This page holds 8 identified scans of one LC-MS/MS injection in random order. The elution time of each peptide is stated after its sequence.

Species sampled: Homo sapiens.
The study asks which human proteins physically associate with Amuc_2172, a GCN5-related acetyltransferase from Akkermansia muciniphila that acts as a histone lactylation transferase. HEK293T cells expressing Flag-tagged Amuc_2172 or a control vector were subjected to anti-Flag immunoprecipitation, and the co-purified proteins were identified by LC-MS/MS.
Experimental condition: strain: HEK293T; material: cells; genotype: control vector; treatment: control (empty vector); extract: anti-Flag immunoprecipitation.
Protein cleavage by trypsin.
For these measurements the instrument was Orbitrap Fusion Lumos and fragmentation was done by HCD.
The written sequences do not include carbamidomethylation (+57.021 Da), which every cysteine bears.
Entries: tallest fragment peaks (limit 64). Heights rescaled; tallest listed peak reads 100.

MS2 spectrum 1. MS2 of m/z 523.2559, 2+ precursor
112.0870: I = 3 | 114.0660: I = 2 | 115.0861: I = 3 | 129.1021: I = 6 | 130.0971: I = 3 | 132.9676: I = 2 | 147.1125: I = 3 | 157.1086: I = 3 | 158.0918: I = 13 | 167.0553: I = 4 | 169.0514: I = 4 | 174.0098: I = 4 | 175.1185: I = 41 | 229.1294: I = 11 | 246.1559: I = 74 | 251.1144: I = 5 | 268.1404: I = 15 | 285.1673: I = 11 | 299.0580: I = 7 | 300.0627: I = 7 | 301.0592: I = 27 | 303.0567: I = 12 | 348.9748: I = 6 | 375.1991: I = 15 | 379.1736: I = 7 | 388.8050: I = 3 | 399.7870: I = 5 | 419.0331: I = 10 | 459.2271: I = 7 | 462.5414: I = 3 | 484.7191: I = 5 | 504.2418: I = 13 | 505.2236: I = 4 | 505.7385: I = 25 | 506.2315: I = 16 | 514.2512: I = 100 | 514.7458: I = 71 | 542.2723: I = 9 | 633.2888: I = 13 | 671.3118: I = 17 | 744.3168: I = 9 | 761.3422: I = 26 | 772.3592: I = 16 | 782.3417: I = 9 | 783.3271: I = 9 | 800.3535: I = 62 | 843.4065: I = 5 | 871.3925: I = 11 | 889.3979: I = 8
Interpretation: QRQEEEAR (near certain, 99%)
Peak assignments: {"immonium R-NH3": 112.0870, "y1-H2O": 157.1086, "y1-NH3": 158.0918, "y1": 175.1185, "y2-NH3": 229.1294, "y2": 246.1559, "b2-NH3": 268.1404, "b2": 285.1673, "y3": 375.1991, "y7 2+": 459.2271, "y4": 504.2418, "precursor-H2O 2+": 514.2512, "precursor-NH3 2+": 514.7458, "b4": 542.2723, "y5": 633.2888, "b5": 671.3118, "y6-NH3": 744.3168, "y6": 761.3422, "a6": 772.3592, "b6-H2O": 782.3417, "b6-NH3": 783.3271, "b6": 800.3535, "b7": 871.3925}
Eluted at 0.0 min

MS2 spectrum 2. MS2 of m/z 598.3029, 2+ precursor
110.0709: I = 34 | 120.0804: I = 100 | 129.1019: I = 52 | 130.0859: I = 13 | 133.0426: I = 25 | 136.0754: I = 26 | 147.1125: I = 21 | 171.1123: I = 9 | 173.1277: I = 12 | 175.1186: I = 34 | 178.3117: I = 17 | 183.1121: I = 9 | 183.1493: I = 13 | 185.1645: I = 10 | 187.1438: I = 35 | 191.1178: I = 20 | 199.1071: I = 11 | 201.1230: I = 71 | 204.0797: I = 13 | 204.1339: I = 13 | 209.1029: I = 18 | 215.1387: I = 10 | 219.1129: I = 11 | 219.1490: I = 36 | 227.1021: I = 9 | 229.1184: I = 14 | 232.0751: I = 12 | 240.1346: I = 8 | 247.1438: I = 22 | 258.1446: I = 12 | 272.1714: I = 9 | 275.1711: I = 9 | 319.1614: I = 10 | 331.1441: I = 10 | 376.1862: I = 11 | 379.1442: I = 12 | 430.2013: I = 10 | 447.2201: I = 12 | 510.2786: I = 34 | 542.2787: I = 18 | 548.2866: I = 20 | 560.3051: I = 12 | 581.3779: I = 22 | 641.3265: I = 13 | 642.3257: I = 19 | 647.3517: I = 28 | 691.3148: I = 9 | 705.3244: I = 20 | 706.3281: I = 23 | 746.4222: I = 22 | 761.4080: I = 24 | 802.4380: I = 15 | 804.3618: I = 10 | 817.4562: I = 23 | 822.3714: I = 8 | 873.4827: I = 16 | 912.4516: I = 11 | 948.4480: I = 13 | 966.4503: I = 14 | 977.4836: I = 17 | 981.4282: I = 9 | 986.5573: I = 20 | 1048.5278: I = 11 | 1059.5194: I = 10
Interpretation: FACAVVCIQK (near certain, 99%)
Peak assignments: {"immonium F": 120.0804, "y1-H2O": 129.1019, "y1-NH3": 130.0859, "immonium C(cam)": 133.0426, "y1": 147.1125, "a2": 191.1178, "b2": 219.1129, "y2-NH3": 258.1446, "y2": 275.1711, "internal-CAV": 331.1441, "b3": 379.1442, "y4": 548.2866, "y5": 647.3517, "y6": 746.4222, "y7": 817.4562, "y8": 977.4836, "y9": 1048.5278}
Eluted at 34.2 min

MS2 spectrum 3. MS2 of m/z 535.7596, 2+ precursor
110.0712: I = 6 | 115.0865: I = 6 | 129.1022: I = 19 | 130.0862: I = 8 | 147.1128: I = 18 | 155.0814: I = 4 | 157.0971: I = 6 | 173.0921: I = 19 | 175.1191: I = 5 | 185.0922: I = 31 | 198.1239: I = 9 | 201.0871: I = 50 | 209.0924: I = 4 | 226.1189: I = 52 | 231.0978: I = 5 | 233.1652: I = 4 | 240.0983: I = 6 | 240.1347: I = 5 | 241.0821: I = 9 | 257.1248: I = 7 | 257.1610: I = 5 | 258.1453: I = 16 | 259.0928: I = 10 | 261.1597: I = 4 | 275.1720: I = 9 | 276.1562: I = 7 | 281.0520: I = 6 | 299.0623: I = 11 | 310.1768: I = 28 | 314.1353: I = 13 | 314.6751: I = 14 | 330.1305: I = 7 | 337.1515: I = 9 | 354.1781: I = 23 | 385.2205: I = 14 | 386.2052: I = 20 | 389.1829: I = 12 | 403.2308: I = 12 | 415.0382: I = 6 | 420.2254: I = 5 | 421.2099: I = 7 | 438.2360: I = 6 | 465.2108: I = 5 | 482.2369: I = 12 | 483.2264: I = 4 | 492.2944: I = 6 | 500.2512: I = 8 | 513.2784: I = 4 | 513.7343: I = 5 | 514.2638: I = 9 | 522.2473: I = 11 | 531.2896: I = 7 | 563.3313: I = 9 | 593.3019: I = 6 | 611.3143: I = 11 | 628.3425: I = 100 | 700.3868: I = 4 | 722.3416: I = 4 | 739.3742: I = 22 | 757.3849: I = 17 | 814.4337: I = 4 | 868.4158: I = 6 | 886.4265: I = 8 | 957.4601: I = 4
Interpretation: (ac)-AAEEPQQQK (near certain, 99%)
Peak assignments: {"y1-H2O": 129.1022, "y1-NH3": 130.0862, "y1": 147.1128, "a2": 157.0971, "internal-AE-CO": 173.0921, "b2": 185.0922, "internal-PQ-CO": 198.1239, "internal-AE": 201.0871, "internal-PQ": 226.1189, "internal-EE-CO": 231.0978, "internal-EE-H2O": 241.0821, "internal-QQ": 257.1248, "y2-H2O": 257.1610, "y2-NH3": 258.1453, "internal-EE": 259.0928, "y2": 275.1720, "b3": 314.1353, "y5 2+": 314.6751, "internal-AEE": 330.1305, "internal-PQQ": 354.1781, "y3-H2O": 385.2205, "y3-NH3": 386.2052, "y3": 403.2308, "internal-PQQQ": 482.2369, "y4-H2O": 513.2784, "y4-NH3": 514.2638, "y4": 531.2896, "y5-NH3": 611.3143, "y5": 628.3425, "y6-H2O": 739.3742, "y6": 757.3849, "y7-H2O": 868.4158, "y7": 886.4265, "y8": 957.4601}
Eluted at 18.4 min

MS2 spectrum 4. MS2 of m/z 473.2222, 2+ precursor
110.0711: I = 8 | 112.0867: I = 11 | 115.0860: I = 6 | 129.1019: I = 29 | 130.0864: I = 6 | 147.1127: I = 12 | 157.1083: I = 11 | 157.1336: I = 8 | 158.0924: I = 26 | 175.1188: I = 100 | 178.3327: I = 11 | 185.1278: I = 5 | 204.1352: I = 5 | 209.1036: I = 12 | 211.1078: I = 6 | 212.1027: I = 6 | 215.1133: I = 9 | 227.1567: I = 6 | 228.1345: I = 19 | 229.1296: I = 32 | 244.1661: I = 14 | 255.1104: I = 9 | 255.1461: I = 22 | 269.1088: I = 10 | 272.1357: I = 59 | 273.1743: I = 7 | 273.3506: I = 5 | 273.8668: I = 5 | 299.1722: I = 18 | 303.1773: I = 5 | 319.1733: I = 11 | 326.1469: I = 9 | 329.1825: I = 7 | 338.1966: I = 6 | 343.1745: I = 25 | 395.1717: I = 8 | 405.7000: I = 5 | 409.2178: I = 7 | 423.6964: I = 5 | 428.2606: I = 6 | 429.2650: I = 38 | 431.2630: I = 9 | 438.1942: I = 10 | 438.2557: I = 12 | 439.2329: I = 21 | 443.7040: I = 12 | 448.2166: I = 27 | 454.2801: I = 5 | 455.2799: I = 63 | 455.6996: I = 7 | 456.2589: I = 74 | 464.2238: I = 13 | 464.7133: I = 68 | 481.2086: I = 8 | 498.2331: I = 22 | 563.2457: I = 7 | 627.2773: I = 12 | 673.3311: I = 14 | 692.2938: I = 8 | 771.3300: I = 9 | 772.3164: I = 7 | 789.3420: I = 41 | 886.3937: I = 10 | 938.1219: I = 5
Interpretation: RPEDESGR (near certain, 99%)
Peak assignments: {"immonium R-NH3": 112.0867, "y1-H2O": 157.1083, "y1-NH3": 158.0924, "y1": 175.1188, "y2-NH3": 215.1133, "y3": 319.1733, "y7 2+": 395.1717, "y4": 448.2166, "precursor-H2O 2+": 464.2238, "precursor-NH3 2+": 464.7133, "b4-NH3": 481.2086, "b4": 498.2331, "y5": 563.2457, "b5": 627.2773, "y6": 692.2938, "b7": 771.3300, "y7-NH3": 772.3164, "y7": 789.3420}
Eluted at 0.1 min

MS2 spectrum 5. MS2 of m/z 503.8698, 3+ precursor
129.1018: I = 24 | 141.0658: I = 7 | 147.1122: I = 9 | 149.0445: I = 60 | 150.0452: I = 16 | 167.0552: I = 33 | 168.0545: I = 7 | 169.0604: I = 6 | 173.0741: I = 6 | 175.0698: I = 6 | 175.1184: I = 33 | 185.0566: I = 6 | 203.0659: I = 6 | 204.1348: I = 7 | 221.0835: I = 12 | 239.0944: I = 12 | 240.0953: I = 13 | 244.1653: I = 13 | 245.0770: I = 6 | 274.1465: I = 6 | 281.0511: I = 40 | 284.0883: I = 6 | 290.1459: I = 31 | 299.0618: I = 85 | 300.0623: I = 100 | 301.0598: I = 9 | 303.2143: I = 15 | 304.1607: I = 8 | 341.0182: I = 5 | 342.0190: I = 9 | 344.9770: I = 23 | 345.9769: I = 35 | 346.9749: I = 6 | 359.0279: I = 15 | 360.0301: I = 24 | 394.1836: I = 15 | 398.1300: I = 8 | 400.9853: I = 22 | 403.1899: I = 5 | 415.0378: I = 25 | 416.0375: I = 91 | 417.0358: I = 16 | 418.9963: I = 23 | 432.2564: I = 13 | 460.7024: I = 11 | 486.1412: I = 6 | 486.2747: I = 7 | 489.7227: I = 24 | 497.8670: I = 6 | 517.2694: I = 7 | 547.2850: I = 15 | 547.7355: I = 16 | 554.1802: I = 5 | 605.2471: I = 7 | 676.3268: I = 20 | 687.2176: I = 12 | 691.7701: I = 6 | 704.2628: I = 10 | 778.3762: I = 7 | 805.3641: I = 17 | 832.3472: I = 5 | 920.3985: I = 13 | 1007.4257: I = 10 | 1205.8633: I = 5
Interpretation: QGDDSSDEEDKER (near certain, 99%)
Peak assignments: {"b2-NH3": 169.0604, "y1": 175.1184, "y4 2+": 274.1465, "b3-NH3": 284.0883, "y2": 304.1607, "y6-H2O 2+": 394.1836, "b4-H2O": 398.1300, "y6 2+": 403.1899, "y3": 432.2564, "y7 2+": 460.7024, "b5-NH3": 486.1412, "precursor-H2O 3+": 497.8670, "y4": 547.2850, "y9 2+": 547.7355, "y10 2+": 605.2471, "y5": 676.3268, "b7-H2O": 687.2176, "y6": 805.3641, "y7": 920.3985, "y8": 1007.4257}
Eluted at 13.2 min

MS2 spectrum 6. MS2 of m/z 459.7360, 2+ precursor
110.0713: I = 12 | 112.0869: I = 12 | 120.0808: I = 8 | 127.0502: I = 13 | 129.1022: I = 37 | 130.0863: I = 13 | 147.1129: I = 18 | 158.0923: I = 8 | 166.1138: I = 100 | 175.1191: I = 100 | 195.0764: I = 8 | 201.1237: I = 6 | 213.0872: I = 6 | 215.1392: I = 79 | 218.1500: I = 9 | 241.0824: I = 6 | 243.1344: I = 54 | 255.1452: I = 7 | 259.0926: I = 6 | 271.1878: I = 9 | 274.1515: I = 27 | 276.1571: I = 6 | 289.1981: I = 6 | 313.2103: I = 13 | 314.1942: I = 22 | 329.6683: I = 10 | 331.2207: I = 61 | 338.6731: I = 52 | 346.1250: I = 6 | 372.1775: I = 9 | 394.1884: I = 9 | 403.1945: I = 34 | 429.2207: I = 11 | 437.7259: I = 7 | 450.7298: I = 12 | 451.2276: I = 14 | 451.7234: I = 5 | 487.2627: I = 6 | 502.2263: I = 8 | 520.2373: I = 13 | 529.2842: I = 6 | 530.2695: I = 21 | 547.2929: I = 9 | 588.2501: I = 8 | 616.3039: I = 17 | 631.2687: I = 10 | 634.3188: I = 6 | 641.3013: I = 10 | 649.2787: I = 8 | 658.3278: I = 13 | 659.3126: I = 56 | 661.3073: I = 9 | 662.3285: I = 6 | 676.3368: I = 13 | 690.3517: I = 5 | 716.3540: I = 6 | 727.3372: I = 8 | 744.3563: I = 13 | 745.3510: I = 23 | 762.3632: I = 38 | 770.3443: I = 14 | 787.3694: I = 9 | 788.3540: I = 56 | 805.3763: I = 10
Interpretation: LEETDRR (very likely, 95%)
Peak assignments: {"immonium R-NH3": 112.0869, "y1-NH3": 158.0923, "y1": 175.1191, "a2": 215.1392, "internal-EE-H2O": 241.0824, "b2": 243.1344, "internal-EE": 259.0926, "y4 2+": 274.1515, "y2-H2O": 313.2103, "y2-NH3": 314.1942, "y5-H2O 2+": 329.6683, "y2": 331.2207, "y5 2+": 338.6731, "internal-ETD": 346.1250, "b3": 372.1775, "y6-H2O 2+": 394.1884, "y6 2+": 403.1945, "y3-NH3": 429.2207, "precursor-H2O 2+": 450.7298, "precursor-NH3 2+": 451.2276, "internal-ETDR": 502.2263, "y4-H2O": 529.2842, "y4-NH3": 530.2695, "y4": 547.2929, "b5": 588.2501, "y5-H2O": 658.3278, "y5-NH3": 659.3126, "y5": 676.3368, "a6": 716.3540, "b6": 744.3563, "y6-H2O": 787.3694, "y6-NH3": 788.3540, "y6": 805.3763}
Eluted at 13.7 min

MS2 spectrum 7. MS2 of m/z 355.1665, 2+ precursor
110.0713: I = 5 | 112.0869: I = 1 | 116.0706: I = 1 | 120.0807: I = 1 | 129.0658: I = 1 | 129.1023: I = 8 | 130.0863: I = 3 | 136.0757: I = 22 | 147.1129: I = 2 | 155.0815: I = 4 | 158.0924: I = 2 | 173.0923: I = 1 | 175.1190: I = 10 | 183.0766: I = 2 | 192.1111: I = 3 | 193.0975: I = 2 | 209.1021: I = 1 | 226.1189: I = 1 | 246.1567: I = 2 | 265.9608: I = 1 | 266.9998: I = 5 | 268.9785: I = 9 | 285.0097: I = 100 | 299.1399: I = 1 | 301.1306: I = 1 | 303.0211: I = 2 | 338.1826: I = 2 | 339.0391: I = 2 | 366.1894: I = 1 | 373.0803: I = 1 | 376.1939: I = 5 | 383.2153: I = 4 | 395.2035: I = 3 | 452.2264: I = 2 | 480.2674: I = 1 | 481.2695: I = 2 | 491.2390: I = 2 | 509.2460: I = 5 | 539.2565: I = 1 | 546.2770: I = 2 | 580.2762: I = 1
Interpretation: EAGGGYR (near certain, 99%)
Peak assignments: {"immonium R-NH3": 112.0869, "immonium Y": 136.0757, "y1-NH3": 158.0924, "a2": 173.0923, "y1": 175.1190, "b2-H2O": 183.0766, "y2": 338.1826, "y3": 395.2035, "y4": 452.2264, "y5": 509.2460}
Eluted at 9.8 min

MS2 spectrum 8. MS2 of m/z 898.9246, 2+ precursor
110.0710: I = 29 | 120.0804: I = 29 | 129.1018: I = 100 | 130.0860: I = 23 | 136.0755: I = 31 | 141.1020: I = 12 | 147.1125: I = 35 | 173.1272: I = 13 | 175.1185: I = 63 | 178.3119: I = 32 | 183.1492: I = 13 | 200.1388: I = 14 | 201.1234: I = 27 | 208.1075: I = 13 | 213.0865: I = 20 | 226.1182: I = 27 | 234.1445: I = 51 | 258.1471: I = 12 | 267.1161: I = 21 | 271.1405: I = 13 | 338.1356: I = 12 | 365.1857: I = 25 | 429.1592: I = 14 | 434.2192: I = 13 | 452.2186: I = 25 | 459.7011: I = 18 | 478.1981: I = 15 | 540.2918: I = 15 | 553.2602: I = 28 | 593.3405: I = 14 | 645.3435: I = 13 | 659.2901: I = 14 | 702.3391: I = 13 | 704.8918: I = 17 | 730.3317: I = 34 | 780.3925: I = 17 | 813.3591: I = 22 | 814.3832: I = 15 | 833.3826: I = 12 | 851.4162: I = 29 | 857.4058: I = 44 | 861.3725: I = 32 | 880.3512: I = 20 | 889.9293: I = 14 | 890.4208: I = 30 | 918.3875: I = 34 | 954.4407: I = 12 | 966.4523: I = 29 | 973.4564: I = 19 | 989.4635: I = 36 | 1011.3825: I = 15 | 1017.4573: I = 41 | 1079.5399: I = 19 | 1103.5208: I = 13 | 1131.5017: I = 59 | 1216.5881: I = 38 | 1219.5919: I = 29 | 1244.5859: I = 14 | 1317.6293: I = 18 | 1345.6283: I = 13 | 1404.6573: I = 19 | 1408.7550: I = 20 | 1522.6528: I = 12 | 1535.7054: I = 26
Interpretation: CDRNLAMGVNLTSMSK (near certain, 99%)
Peak assignments: {"y1-H2O": 129.1018, "y1-NH3": 130.0860, "y1": 147.1125, "y2": 234.1445, "internal-GVN": 271.1405, "y3": 365.1857, "y4": 452.2186, "b8 2+": 459.7011, "y5": 553.2602, "b5": 659.2901, "a6": 702.3391, "b6": 730.3317, "y7": 780.3925, "b7": 861.3725, "precursor-H2O 2+": 889.9293, "precursor-NH3 2+": 890.4208, "b8": 918.3875, "a9": 989.4635, "b9": 1017.4573, "b10": 1131.5017, "a11": 1216.5881, "b11": 1244.5859, "b12": 1345.6283}
Eluted at 36.9 min